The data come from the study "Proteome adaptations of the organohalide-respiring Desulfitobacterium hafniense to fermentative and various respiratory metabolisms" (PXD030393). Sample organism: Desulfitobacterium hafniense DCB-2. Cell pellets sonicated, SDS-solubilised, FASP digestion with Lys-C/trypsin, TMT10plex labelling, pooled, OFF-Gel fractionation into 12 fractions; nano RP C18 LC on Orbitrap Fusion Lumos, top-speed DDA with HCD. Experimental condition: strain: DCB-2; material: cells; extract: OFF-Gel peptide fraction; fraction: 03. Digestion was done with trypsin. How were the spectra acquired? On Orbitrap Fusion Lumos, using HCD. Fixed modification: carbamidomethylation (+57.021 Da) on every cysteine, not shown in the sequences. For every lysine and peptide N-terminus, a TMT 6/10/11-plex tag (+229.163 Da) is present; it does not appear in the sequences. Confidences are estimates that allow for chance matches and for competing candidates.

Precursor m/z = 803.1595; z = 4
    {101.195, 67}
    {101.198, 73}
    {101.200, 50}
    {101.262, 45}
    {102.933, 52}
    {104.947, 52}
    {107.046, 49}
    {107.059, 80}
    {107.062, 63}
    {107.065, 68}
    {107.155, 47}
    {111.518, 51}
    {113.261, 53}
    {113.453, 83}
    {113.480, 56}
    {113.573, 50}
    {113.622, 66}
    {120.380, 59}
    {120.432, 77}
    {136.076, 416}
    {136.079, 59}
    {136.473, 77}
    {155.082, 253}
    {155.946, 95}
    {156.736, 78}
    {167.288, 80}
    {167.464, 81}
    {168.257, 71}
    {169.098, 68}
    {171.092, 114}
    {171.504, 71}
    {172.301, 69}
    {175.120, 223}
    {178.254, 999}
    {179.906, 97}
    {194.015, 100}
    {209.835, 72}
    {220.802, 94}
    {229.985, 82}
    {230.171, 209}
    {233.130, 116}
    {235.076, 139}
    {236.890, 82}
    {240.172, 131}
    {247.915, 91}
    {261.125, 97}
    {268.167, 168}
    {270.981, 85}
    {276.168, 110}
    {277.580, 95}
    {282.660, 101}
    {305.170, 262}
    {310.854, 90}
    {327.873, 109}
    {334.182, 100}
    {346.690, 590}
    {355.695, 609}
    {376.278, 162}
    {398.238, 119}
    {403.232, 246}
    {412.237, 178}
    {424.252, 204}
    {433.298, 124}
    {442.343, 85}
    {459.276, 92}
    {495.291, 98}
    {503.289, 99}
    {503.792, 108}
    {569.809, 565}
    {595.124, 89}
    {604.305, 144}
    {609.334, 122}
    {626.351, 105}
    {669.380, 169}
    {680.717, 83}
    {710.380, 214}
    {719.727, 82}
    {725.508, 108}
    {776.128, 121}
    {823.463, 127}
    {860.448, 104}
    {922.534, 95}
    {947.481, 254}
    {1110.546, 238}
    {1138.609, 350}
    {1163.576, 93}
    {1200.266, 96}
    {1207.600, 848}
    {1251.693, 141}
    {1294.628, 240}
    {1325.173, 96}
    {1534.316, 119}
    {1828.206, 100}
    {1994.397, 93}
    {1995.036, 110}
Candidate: GHANTLVTDLPGIYSM(+15.99)SPYSNEELVTR - 99%
Elemental formula: C137[13C]4H222N35[15N]O47S
Explained intensity: 55%
Bonds covered: 15 of 26
Species: Desulfitobacterium hafniense
Peak annotations: 136.076 immonium Y; 155.082 internal-PG; 175.120 y(1); 230.171 whole tag; 233.130 internal-PY-CO; 235.076 internal-SM(+15.99); 261.125 internal-PY; 268.167 internal-LPG; 276.168 y(2); 305.170 b(4)++; 346.690 b(5)-H2O++; 355.695 b(5)++; 403.232 b(6)-H2O++; 412.237 b(6)++; 424.252 b(2); 495.291 b(3); 503.289 b(8)-H2O++; 503.792 b(8)-H2O++ iso1; 569.809 b(9)++; 604.305 y(10)++; 609.334 b(4); 626.351 b(10)++; 710.380 b(5); 823.463 b(6); 860.448 y(7); 922.534 b(7); 947.481 y(8); 1110.546 y(9); 1138.609 b(9); 1207.600 y(10); 1251.693 b(10); 1294.628 y(11)